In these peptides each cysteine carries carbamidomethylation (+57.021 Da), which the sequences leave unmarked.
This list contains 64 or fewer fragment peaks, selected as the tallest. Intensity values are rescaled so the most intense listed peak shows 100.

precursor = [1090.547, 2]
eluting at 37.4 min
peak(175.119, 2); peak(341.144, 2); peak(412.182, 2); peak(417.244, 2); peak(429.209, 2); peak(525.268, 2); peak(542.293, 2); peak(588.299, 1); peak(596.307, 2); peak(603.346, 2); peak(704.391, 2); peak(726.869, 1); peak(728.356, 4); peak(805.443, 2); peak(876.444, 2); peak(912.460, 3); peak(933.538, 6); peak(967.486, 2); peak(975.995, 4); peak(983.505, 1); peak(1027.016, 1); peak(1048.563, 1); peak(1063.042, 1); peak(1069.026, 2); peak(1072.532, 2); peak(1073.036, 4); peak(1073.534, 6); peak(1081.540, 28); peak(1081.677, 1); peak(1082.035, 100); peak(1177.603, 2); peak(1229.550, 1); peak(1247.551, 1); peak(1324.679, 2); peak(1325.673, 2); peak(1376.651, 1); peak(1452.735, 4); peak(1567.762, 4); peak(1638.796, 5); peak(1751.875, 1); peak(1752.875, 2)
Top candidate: QTQALADQFEDKTTSVLER (confident)
Mods: none
Formula: C92H150N26O35
Matched intensity: 89%
Residues whose order the peaks leave open: Q1-T2, Q3-A4, S15-V16, L17-E18
Annotated peaks:
peak(175.119, 2) (y1); peak(341.144, 2) (b3-NH3); peak(412.182, 2) (b4-NH3); peak(417.244, 2) (y3); peak(429.209, 2) (b4); peak(525.268, 2) (b5-NH3); peak(542.293, 2) (b5); peak(588.299, 1) (n/a); peak(596.307, 2) (b6-NH3); peak(603.346, 2) (y5); peak(704.391, 2) (y6); peak(726.869, 1) (y12^2); peak(728.356, 4) (b7); peak(805.443, 2) (y7); peak(876.444, 2) (y15^2); peak(912.460, 3) (n/a); peak(933.538, 6) (y8); peak(967.486, 2) (y17-NH3^2); peak(975.995, 4) (y17^2); peak(983.505, 1) (n/a); peak(1027.016, 1) (n/a); peak(1048.563, 1) (y9); peak(1063.042, 1) (n/a); peak(1069.026, 2) (n/a); peak(1072.532, 2) (n/a); peak(1073.036, 4) (n/a); peak(1073.534, 6) (n/a); peak(1081.540, 28) (precursor-H2O^2); peak(1081.677, 1) (n/a); peak(1082.035, 100) (precursor-NH3^2); peak(1177.603, 2) (y10); peak(1229.550, 1) (b11-H2O); peak(1247.551, 1) (b11); peak(1324.679, 2) (y11); peak(1325.673, 2) (y11 iso1); peak(1376.651, 1) (n/a); peak(1452.735, 4) (y12); peak(1567.762, 4) (y13); peak(1638.796, 5) (y14); peak(1751.875, 1) (y15); peak(1752.875, 2) (y15 iso1)

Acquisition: Recorded for this sample: run type: standard. MS/MS fragmentation: HCD. Material: synthetic peptides.